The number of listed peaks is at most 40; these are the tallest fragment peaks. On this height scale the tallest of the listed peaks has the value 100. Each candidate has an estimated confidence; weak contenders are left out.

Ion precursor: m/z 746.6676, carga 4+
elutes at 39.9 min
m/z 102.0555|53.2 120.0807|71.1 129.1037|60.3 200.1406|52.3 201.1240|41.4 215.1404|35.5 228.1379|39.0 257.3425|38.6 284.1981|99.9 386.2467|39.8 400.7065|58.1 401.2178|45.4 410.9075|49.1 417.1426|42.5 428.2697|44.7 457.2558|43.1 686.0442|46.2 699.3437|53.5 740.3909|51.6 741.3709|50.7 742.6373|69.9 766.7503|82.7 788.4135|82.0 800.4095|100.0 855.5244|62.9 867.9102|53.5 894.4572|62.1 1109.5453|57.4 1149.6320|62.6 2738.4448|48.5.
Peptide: VLALPGPAVLEVRIPSDEDVLPM[+15.9949]VPGGAR 60%
Measured neutral mass: 2982.641 Da
Annotation:
imm(E): 102.0555
b3: 284.1981
y8 2+: 400.7065
y5: 457.2558
y8: 800.4095
b27: 2738.4448

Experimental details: Sample species: Acididesulfobacillus acetoxydans. Protease: trypsin. MS2 spectra: HCD, acquired on Orbitrap Exploris 480.